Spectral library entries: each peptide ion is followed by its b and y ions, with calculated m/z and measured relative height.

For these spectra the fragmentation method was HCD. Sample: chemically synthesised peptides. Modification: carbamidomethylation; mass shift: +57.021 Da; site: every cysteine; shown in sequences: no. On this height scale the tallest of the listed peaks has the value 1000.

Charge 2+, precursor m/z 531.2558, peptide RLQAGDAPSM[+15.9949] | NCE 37
{166.053, 300} <y1>
{253.085, 160} <y2>
{350.138, 250} <y3>
{398.251, 30} <b3>
{421.175, 20} <y4>
{469.288, 20} <b4>
{526.310, 30} <b5>
{641.337, 1000} <b6>
{712.374, 470} <b7>
{896.458, 100} <b9>

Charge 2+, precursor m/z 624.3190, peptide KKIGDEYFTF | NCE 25
{166.086, 450} <y1>
{257.197, 80} <b2>
{267.134, 1000} <y2>
{370.281, 90} <b3>
{414.202, 80} <y3>
{417.721, 30} <b7++>
{427.303, 20} <b4>
{491.256, 200} <b8++>
{541.779, 860} <b9++>
{577.266, 20} <y4>
{671.372, 110} <b6>
{834.436, 280} <b7>
{878.357, 20} <y7>
{981.504, 830} <b8>
{991.441, 60} <y8>
{1082.552, 290} <b9>
{1119.536, 60} <y9>

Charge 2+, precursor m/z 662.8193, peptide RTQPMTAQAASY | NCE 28
{182.081, 520} <y1>
{258.156, 20} <b2>
{269.113, 740} <y2>
{340.150, 70} <y3>
{358.181, 80} <b6++>
{386.215, 280} <b3>
{393.700, 120} <b7++>
{411.187, 40} <y4>
{457.729, 460} <b8++>
{493.248, 1000} <b9++>
{528.766, 180} <b10++>
{539.246, 30} <y5>
{610.283, 10} <y6>
{614.308, 160} <b5>
{715.356, 200} <b6>
{786.393, 220} <b7>
{914.451, 350} <b8>
{939.424, 30} <y9>
{985.488, 300} <b9>
{1056.526, 480} <b10>

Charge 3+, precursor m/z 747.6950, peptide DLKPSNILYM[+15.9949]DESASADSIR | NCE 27
{175.119, 120} <y1>
{229.118, 100} <b2>
{288.203, 60} <y2>
{357.213, 100} <b3>
{375.235, 170} <y3>
{384.716, 110} <b7++>
{441.258, 150} <b8++>
{490.262, 230} <y4>
{522.790, 80} <b9++>
{561.299, 280} <y5>
{596.308, 60} <b10++>
{599.256, 130} <y11++>
{648.331, 820} <y6>
{655.341, 270} <b6>
{680.788, 250} <y12++>
{718.342, 60} <b12++>
{719.368, 770} <y7>
{768.425, 590} <b7>
{806.400, 1000} <y8>
{881.509, 620} <b8>
{933.925, 60} <b17++>
{935.443, 350} <y9>
{942.936, 120} <y17++>
{1006.983, 90} <y18++>
{1044.572, 200} <b9>
{1050.470, 660} <y10>
{1063.525, 70} <y19++>
{1191.608, 90} <b10>
{1197.505, 280} <y11>
{1306.635, 50} <b11>
{1360.568, 240} <y12>

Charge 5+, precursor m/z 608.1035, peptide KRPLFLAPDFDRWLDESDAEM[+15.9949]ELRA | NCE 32
{246.156, 390} <y2>
{285.203, 100} <b2>
{318.163, 270} <y5++>
{321.708, 110} <b5++>
{359.240, 670} <y3>
{378.250, 320} <b6++>
{382.684, 80} <y6++>
{413.769, 720} <b7++>
{418.203, 70} <y7++>
{462.295, 50} <b8++>
{475.716, 20} <y8++>
{486.273, 20} <b12+++>
{488.283, 1000} <y4>
{495.340, 90} <b4>
{519.808, 100} <b9++>
{548.300, 40} <b13+++>
{585.995, 20} <b14+++>
{624.337, 100} <b15+++>
{635.318, 880} <y5>
{642.409, 260} <b5>
{650.856, 20} <b11++>
{667.351, 70} <b16+++>
{728.907, 70} <b12++>
{734.704, 80} <b18+++>
{737.660, 30} <y18+++>
{755.493, 310} <b6>
{758.383, 20} <b19+++>
{764.361, 280} <y6>
{821.946, 90} <b13++>
{826.530, 790} <b7>
{835.398, 110} <y7>
{878.488, 160} <b14++>
{936.002, 200} <b15++>
{950.425, 50} <y8>
{999.947, 30} <y16++>
{1000.523, 130} <b16++>
{1037.457, 30} <y9>
{1038.609, 30} <b9>
{1044.039, 20} <b17++>
{1057.460, 30} <y17++>
{1101.553, 340} <b18++>
{1137.071, 60} <b19++>

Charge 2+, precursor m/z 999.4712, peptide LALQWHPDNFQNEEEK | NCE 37
{147.113, 500} <y1>
{185.128, 1000} <b2>
{276.155, 300} <y2>
{298.213, 430} <b3>
{405.198, 180} <y3>
{426.271, 200} <b4>
{534.241, 140} <y4>
{612.350, 250} <b5>
{648.284, 420} <y5>
{749.409, 390} <b6>
{776.342, 170} <y6>
{961.489, 100} <b8>
{1037.453, 300} <y8>
{1152.480, 110} <y9>
{1222.600, 90} <b10>
{1249.533, 780} <y10>
{1386.592, 160} <y11>